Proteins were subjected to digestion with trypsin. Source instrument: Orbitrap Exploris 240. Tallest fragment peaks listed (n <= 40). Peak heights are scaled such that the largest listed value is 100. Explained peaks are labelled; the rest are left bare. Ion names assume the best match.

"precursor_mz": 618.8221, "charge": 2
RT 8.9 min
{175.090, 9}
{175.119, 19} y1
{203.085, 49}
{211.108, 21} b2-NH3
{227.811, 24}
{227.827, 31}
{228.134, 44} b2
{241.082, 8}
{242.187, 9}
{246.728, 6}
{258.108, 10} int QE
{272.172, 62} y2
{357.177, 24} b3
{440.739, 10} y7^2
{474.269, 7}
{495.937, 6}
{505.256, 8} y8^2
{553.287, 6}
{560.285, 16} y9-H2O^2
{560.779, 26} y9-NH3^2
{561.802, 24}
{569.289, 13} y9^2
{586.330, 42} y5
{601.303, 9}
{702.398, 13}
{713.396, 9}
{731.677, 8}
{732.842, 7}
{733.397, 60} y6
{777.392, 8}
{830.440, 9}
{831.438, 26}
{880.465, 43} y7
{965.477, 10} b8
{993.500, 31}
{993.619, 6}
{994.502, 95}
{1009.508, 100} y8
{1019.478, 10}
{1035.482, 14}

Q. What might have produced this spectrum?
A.
1. VQEFFGKEPR [almost certain, 99%]